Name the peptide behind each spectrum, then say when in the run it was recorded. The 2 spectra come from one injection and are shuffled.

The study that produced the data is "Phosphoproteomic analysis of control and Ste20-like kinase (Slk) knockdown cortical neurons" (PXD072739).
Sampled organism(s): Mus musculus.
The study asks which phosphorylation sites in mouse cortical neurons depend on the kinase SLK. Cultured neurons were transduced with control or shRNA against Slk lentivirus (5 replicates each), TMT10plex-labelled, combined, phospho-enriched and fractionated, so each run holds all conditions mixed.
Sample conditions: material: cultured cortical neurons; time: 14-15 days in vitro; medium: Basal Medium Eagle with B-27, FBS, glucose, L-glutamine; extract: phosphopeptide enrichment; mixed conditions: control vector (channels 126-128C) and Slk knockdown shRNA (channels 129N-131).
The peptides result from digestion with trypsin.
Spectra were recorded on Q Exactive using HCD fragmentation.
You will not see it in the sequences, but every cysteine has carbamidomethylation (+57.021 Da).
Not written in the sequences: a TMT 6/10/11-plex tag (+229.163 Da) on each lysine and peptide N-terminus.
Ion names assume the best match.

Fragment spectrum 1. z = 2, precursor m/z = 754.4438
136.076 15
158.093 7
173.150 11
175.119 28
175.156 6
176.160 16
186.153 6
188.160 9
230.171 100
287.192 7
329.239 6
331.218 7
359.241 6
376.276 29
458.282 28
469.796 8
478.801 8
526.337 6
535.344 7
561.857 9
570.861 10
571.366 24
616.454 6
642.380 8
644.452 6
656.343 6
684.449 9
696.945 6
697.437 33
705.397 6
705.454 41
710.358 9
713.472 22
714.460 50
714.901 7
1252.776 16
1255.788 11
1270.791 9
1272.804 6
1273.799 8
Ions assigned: [(175.119, "y1 +R"), (359.241, "y3 +AL"), (697.437, "y6 +PQL"), (287.192, "b1 +G"), (644.452, "b2 +K"), (158.093, "y1-NH3"), (713.472, "b3-H3PO4"), (469.796, "b5-H3PO4 2+"), (526.337, "b6-H3PO4 2+"), (561.857, "b7-H3PO4 2+"), (616.454, "a2"), (705.454, "precursor-H3PO4 2+"), (230.171, "tag ion")]
Peptide call: GKS(ph)PQLALR - 99%
tR = 81.8 min

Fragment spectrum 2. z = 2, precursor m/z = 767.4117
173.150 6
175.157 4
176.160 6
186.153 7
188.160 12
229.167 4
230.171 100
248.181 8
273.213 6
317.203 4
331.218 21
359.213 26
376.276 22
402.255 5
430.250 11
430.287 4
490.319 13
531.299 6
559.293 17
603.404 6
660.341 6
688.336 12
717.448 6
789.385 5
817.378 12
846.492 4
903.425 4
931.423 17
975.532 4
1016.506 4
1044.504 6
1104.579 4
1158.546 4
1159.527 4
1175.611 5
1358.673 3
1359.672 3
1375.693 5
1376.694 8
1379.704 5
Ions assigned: [(376.276, "y1 +K"), (490.319, "y2 +N"), (603.404, "y3 +L"), (717.448, "y4 +N"), (846.492, "y5 +E"), (975.532, "y6 +E"), (1104.579, "y7 +E"), (1175.611, "y8 +A"), (359.213, "b1 +E"), (430.250, "b2 +A"), (559.293, "b3 +E"), (688.336, "b4 +E"), (817.378, "b5 +E"), (931.423, "b6 +N"), (1044.504, "b7 +L"), (1158.546, "b8 +N"), (331.218, "a1"), (402.255, "a2"), (531.299, "a3"), (660.341, "a4"), (789.385, "a5"), (903.425, "a6"), (1016.506, "a7"), (230.171, "tag ion")]
Peptide call: EAEEENLNK - 99%
tR = 68.9 min